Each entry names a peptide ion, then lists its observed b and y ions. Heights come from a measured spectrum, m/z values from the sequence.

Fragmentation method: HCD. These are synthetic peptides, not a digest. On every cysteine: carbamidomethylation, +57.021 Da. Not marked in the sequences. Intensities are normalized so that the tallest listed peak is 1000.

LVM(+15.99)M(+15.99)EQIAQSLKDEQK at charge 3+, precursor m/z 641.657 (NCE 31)
1046.548|661 y9
855.906|1000 y14²⁺
847.452|587 y7
824.900|230 b14²⁺
782.388|524 y13²⁺
764.332|240 b6
760.420|176 y6
708.870|213 y12²⁺
647.336|388 y5
644.349|185 y11²⁺
519.241|240 y4
360.195|182 b3
213.160|553 b2
147.113|460 y1

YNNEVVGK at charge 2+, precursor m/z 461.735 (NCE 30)
759.400|717 y7
645.357|825 y6
531.314|210 y5
402.271|264 y4
303.203|541 y3
278.114|413 b2
204.134|1000 y2
147.113|850 y1

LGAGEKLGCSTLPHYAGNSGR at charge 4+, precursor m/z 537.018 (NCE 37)
1074.525|97 b11
1071.533|72 y10
958.449|1000 y9
861.396|308 y8
859.426|89 y16²⁺
795.378|155 y15²⁺
738.836|199 y14²⁺
724.337|938 y7
710.325|94 y13²⁺
677.994|151 y20³⁺
658.987|51 y19³⁺
635.307|89 y18³⁺
630.310|83 y12²⁺
573.286|87 y16³⁺
561.274|622 y6
556.309|170 b6
536.270|61 y10²⁺
490.237|268 y5
479.728|521 y9²⁺
431.202|362 y8²⁺
320.155|92 y9³⁺
242.150|66 b3
175.119|228 y1
171.113|418 b2

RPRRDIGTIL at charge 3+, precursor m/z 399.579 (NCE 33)
533.317|215 b9²⁺
520.814|26 y9²⁺
476.775|456 b8²⁺
426.252|246 b7²⁺
410.262|76 b3
397.741|33 b6²⁺
341.199|227 b5²⁺
283.685|220 b4²⁺
254.161|94 b2
245.186|90 y2
132.102|1000 y1

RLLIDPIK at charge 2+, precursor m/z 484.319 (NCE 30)
821.524|165 b7
811.529|10 y7
708.440|116 b6
611.388|1000 b5
585.361|8 y5
496.361|54 b4
472.277|25 y4
383.277|22 b3
357.250|488 y3
354.724|43 b6²⁺
306.197|24 b5²⁺
270.192|11 b2
260.197|57 y2
147.113|282 y1